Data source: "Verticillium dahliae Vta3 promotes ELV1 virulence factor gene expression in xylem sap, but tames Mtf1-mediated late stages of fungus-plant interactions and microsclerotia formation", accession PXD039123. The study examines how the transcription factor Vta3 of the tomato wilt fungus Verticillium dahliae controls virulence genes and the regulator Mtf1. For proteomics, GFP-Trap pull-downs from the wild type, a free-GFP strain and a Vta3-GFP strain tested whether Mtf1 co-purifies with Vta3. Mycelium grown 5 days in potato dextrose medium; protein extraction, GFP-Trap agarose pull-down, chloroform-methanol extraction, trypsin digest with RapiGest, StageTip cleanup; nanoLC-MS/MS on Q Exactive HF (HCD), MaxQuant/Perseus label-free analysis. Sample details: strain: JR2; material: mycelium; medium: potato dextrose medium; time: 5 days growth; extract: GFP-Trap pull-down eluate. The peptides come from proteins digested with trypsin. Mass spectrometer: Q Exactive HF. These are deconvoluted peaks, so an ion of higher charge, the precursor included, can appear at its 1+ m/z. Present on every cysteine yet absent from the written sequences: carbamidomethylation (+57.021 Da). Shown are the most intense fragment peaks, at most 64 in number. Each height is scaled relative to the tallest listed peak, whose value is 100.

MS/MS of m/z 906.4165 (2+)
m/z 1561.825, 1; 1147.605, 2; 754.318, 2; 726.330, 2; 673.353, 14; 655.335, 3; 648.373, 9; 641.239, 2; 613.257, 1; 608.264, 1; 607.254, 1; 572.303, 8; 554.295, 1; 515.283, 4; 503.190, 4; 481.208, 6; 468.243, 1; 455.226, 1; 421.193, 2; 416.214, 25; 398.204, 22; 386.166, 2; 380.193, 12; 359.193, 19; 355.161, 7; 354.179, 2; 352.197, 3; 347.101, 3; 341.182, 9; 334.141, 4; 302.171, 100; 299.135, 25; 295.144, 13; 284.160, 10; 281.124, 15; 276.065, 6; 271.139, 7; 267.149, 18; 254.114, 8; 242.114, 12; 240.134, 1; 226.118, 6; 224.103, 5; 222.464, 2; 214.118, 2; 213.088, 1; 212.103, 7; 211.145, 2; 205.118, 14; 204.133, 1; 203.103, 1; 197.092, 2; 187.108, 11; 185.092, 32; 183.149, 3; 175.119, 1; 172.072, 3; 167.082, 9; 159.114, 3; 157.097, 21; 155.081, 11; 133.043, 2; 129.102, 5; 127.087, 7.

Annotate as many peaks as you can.
205.118: y2+, 302.171: y3+, 359.193: y4+, 416.214: y5+, 515.283: y6+, 572.303: y7+, 673.353: y8+, 295.144: b2+, 481.208: b4+, 641.239: b5+, 754.318: b6+, 187.108: y2-H2O+, 284.160: y3-H2O+, 341.182: y4-H2O+, 398.204: y5-H2O+, 554.295: y7-H2O+, 655.335: y8-H2O+, 267.149: a2+, 726.330: a6+, 127.087: internal GP-CO, 129.102: internal GV-CO, 155.081: internal GP, 157.097: internal GV, 167.082: internal PS-H2O, 185.092: internal PS, 212.103: internal GGP, 214.118: internal GVG, 224.103: internal GPS-H2O, 242.114: internal GPS, 271.139: internal GVGG, 276.065: internal DC, 299.135: internal GGPS, 334.141: internal FAD, 347.101: internal ADC, 386.166: internal NDGV, 503.190: internal DCLN, 133.043: imm. C(cam)

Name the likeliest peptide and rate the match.
FFADCLNDGVTGVGGPSV [0.99]

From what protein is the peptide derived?
Phospholipase/carboxylesterase/thioesterase domain-containing protein (BJF96_g1318, A0AA45AQF6), residues 249 to 266; it is shared, with other genes numbering 1.

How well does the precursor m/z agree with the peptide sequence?
By calculation the m/z is 906.4171, which means an error of -0.6 ppm.